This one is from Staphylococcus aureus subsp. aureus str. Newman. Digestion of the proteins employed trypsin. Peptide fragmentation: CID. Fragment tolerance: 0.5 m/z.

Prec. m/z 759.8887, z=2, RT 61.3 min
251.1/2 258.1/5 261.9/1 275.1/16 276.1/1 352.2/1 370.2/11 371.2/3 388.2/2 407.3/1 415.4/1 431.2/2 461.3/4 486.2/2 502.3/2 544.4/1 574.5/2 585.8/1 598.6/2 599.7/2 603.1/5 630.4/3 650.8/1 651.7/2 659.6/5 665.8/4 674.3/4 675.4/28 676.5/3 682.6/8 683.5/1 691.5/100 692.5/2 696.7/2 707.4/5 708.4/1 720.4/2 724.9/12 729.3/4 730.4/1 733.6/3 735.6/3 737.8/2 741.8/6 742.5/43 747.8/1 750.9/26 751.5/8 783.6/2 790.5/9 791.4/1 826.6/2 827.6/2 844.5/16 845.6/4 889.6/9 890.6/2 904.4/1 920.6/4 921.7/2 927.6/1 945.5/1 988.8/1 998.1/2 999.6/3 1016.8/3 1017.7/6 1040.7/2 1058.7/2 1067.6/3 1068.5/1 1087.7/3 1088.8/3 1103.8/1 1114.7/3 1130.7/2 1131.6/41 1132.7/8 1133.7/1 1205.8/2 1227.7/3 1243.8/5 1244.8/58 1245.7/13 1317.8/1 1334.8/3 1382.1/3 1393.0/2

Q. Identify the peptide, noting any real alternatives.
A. HHLNQVDTIFER[Label:13C(6)15N(4)], 99%

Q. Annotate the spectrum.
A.
* 275.1 = b2
* 370.2 = b3-H2O
* 388.2 = b3
* 461.3 = y3
* 630.4 = b5
* 675.4 = y5
* 676.5 = y5 M+1
* 691.5 = y11^2
* 750.9 = precursor-H2O^2
* 790.5 = y6
* 791.4 = y6 M+1
* 826.6 = b7-H2O
* 844.5 = b7
* 845.6 = b7 M+1
* 889.6 = y7
* 890.6 = y7 M+1
* 945.5 = b8
* 999.6 = y8-H2O
* 1017.7 = y8
* 1131.6 = y9
* 1132.7 = y9 M+1
* 1227.7 = y10-NH3
* 1244.8 = y10
* 1245.7 = y10 M+1
* 1334.8 = b11

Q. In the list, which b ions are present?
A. b2, b3, b5, b7, b8 and b11.

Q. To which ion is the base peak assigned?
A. The identity of the m/z 691.5 peak is y11^2: the last 11 residues (HLNQVDTIFER), charge 2+.

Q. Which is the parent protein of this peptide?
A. Adenylosuccinate lyase (purB, Q99SX9), residues 416 to 427.

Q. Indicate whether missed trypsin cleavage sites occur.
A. Missed cleavages: none.